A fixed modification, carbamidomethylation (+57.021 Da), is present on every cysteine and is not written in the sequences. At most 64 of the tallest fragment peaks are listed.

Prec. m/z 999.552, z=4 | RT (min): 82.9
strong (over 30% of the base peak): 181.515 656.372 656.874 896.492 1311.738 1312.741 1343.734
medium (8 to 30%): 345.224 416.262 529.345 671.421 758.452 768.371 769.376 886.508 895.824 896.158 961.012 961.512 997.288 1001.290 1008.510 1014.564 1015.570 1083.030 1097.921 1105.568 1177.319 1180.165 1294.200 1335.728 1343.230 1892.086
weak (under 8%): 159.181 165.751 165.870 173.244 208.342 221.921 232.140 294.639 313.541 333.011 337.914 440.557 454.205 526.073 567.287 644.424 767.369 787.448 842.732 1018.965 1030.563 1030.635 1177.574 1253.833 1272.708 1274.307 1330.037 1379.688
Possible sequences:
1. NPQNIEALQQAGAMALLRPLLLDNVPSIQQSAALALGR | 90%
Monoisotopic mass: 3994.1786 Da | Bonds covered: 13 of 37
Marked peaks:
ion	m/z
y2	232.140
y3	345.224
y4	416.262
b4	454.205
y5	529.345
b5	567.287
y13++	656.372
y13++ isotope	656.874
y7	671.421
y8	758.452
b7	767.369
y9	886.508
b9	1008.510
y10	1014.564
y10 isotope	1015.570
y13	1311.738

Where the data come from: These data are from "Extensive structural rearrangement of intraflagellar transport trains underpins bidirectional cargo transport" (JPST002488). Sample: Chlamydomonas reinhardtii. Recorded for this sample: strain: CC-4422 (dhc1b-3, mt+); genotype: dhc1b-3 temperature-sensitive dynein-2 heavy chain mutant; material: cilia; treatment: 34 °C for 10 hours, in situ DSSO cross-linking; medium: Tris-acetate-phosphate (TAP); extract: DSSO cross-linked peptides, size exclusion chromatography fraction; fraction: SEC B2. The digest was prepared with trypsin. The instrument was Orbitrap Eclipse.